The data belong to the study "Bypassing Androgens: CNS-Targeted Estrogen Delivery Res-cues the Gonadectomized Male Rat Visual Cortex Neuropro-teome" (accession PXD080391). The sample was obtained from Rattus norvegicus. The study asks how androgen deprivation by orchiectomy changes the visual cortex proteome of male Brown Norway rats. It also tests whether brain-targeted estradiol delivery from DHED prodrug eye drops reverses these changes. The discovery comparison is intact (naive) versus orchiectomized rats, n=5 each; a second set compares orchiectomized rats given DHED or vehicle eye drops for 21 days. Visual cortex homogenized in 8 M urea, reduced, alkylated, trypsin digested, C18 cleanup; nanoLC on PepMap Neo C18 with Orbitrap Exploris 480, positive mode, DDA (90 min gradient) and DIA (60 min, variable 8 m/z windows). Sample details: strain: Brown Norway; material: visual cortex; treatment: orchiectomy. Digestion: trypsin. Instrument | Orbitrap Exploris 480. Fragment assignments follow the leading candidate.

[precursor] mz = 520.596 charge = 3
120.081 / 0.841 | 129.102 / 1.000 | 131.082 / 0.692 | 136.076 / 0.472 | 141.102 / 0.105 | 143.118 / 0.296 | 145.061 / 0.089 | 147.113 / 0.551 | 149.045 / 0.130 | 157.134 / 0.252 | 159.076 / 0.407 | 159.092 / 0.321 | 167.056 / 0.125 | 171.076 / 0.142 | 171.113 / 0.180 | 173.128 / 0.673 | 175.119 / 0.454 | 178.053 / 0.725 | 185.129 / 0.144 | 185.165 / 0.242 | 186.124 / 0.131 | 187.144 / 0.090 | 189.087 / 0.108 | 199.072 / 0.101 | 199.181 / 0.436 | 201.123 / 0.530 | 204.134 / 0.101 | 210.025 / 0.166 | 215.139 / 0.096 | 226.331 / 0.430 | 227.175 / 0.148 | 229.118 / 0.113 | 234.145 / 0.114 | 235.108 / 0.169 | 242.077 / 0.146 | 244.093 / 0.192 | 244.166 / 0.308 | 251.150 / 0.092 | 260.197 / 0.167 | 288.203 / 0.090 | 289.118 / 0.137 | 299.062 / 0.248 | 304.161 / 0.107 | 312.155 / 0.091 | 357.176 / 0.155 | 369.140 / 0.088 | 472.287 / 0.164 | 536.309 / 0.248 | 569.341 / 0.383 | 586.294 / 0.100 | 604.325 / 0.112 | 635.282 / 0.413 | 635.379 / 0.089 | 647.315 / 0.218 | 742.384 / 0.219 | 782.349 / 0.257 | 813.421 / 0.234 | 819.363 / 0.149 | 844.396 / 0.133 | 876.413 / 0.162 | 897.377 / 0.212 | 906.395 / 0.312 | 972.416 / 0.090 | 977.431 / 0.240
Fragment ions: {"147.11": "y1 +K", "234.15": "y2 +S", "647.32": "y5 +HEF", "819.36": "y7 +GN(+0.98)", "906.40": "y8 +S", "977.43": "y9 +A", "227.18": "b2 +IL", "129.10": "y1-18", "199.18": "a2", "120.08": "immonium F"}
Best candidate: ILQDIASGN(+0.98)HEFSK [fairly confident]
PTMs: deamidation on N9
Chemical formula: C68H106N18O24
Protein: NADH-ubiquinone oxidoreductase 75 kDa subunit, mitochondrial (Ndufs1, Q66HF1)
Protein's organism: Rattus norvegicus
Residues the ladder does not order: Q3-I5, G8-N9, H10-F12